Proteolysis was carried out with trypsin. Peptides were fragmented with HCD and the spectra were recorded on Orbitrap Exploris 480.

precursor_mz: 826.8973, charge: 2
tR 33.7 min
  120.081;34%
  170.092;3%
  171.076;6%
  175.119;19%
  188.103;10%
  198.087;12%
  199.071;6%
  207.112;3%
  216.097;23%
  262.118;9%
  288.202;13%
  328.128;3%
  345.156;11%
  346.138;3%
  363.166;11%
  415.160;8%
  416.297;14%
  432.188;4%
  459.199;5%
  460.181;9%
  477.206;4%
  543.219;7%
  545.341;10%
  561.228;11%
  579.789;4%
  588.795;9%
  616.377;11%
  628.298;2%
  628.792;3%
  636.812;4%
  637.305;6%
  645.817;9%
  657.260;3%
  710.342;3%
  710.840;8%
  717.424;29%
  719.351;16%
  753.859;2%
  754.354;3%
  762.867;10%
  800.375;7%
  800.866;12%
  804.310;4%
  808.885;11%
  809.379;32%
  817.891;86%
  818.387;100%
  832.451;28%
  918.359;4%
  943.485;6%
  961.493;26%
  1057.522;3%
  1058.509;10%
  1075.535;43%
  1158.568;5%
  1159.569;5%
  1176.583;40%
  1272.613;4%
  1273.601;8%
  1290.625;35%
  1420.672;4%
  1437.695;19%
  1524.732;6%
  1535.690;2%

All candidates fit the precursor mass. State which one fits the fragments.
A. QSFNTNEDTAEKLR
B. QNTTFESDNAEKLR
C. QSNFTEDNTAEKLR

Answer: A

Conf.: 99%
Annotation: 120.081 = F immonium, 175.119 = y1, 188.103 = a2, 198.087 = b2-H2O, 199.071 = b2-NH3, 216.097 = b2, 262.118 = int(FN), 288.202 = y2, 345.156 = b3-H2O, 346.138 = b3-NH3, 363.166 = b3, 416.297 = y3, 459.199 = b4-H2O, 460.181 = b4-NH3, 477.206 = b4, 545.341 = y4, 561.228 = b5-NH3, 579.789 = y10-H2O²⁺, 588.795 = y10²⁺, 616.377 = y5, 636.812 = y11-H2O²⁺, 637.305 = y11-NH3²⁺, 645.817 = y11²⁺, 710.342 = y12-H2O²⁺, 710.840 = y12-NH3²⁺, 717.424 = y6, 719.351 = y12²⁺, 753.859 = y13-H2O²⁺, 754.354 = y13-NH3²⁺, 762.867 = y13²⁺, 804.310 = b7-NH3, 817.891 = precursor-H2O²⁺, 818.387 = precursor-NH3²⁺, 832.451 = y7, 918.359 = b8-H2O, 943.485 = y8-H2O, 961.493 = y8, 1057.522 = y9-H2O, 1058.509 = y9-NH3, 1075.535 = y9, 1158.568 = y10-H2O, 1159.569 = y10-H2O iso1, 1176.583 = y10, 1272.613 = y11-H2O, 1273.601 = y11-NH3, 1290.625 = y11, 1420.672 = y12-NH3, 1437.695 = y12, 1524.732 = y13